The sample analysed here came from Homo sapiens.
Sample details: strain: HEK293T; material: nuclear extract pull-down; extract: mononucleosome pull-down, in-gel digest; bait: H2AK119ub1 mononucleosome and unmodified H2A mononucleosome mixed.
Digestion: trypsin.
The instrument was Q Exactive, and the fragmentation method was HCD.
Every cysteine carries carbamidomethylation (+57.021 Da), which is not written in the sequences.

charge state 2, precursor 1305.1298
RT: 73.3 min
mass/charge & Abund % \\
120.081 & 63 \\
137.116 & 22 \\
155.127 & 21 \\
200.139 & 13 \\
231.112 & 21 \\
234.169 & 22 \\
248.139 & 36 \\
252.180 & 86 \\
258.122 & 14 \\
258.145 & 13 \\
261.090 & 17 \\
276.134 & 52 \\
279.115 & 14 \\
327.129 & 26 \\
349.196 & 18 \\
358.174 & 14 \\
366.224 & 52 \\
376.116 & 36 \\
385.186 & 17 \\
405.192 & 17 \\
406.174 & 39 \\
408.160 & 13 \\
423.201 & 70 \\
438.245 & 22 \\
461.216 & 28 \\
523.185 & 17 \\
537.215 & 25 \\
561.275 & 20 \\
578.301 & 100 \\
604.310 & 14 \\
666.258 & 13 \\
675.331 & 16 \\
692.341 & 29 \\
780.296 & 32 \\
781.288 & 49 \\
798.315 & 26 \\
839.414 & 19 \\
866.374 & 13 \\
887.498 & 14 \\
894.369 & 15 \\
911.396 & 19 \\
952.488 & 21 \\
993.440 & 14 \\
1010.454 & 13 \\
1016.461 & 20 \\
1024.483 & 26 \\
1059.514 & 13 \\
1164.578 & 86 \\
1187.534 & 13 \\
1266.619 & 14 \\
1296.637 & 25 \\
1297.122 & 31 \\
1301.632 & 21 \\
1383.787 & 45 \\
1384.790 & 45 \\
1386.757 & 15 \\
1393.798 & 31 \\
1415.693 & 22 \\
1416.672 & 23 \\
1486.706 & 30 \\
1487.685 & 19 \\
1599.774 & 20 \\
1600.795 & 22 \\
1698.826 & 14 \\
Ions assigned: 578.301 = y5, 252.180 = y2, 1164.578 = y10, 423.201 = b3, 120.081 = imm. F, 276.134 = b2, 366.224 = y3, 781.288 = b6-NH3, 406.174 = b3-NH3, 248.139 = a2, 376.116 = internal-MED, 780.296 = b6-H2O, 1486.706 = y13, 692.341 = y6, 327.129 = internal-NPD, 798.315 = b6, 1296.637 = prec-NH3++, 537.215 = b4-NH3, 137.116 = y1-H2O, 1415.693 = y12, 234.169 = y2-H2O, 1301.632 = y11, 155.127 = y1, 952.488 = y8, 1599.774 = y14, 561.275 = y5-NH3, 911.396 = b7, 839.414 = y7, 349.196 = y3-NH3, 523.185 = internal-FMED, 261.090 = internal-ME, 405.192 = b3-H2O, 675.331 = y6-NH3, 894.369 = b7-NH3, 279.115 = internal-FM, 258.122 = b2-H2O, 993.440 = b8-NH3, 1010.454 = b8, 408.160 = internal-FME, 666.258 = b5-NH3
Proposed peptides:
- QFFMEDIVLANHPDIFNPDNPK[Label:13C(6)15N(2)] [0.99]
Chemical formula: C113[13C]6H173N27[15N]2O35S; Monoisotopic mass: 2608.2512 Da; Mass error: -2.3 ppm; Intensity explained: 71%; Organism: Homo sapiens; Precursor neutral mass: 2608.245 Da; Order taken from the database: Q1-F2, M4-D6, P13-D14, P18-D19